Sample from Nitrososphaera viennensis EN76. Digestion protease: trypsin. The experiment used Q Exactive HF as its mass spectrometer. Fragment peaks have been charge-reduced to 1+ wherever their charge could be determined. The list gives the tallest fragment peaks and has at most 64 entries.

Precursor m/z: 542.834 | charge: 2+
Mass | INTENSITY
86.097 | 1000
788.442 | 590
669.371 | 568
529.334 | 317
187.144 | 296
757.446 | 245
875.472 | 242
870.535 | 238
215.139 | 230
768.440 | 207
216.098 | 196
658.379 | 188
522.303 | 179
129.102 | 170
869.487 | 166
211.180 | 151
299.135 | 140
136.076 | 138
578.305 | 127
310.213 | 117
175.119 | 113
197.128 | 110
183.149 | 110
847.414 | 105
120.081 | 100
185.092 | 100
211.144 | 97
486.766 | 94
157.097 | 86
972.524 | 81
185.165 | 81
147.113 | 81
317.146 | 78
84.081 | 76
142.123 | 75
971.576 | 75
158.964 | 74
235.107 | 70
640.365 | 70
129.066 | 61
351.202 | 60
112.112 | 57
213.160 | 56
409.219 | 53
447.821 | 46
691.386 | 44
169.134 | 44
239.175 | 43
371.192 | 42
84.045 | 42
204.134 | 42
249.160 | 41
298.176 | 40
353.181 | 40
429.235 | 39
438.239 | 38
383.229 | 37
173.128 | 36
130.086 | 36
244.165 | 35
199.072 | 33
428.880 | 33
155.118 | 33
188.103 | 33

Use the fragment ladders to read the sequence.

The precursor sits at m/z 542.834 with charge 2+, so the neutral mass is 1083.653 Da.

Reading from the C-terminal end, the y series starts at water plus a proton (19.018):
y1 147.113: +128.095 = K
y 529.334: +382.221 = a stretch of undetermined residues
y 658.379: +129.045 = E
y 757.446: +99.067 = V
y 870.535: +113.089 = L/I
y 971.576: +101.041 = T
Taking the last y ion from MH+ leaves 113.08 = L/I

Reading, N- to C-terminus: LTLVE(382.221 Da)K (unresolved stretches are given as masses). Read L as L or I.

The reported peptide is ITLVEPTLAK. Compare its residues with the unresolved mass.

PTLA weighs 382.222, for the gap of 382.221.
Peptide mass: 1083.654 Da (calculated).

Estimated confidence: very high, 99%
Ions assigned: 147.11 [y(1) +K] | 529.33 [y(5)] | 658.38 [y(6) +E] | 757.45 [y(7) +V] | 870.54 [y(8) +L] | 971.58 [y(9) +T] | 215.14 [b(2) +IT] | 129.10 [y(1)-H2O] | 130.09 [y(1)-NH3] | 640.37 [y(6)-H2O] | 197.13 [b(2)-H2O] | 310.21 [b(3)-H2O] | 187.14 [a(2)] | 383.23 [internal PTLA] | 84.05 [immonium E-H2O] | 84.08 [immonium K-NH3] | 86.10 [immonium L/I]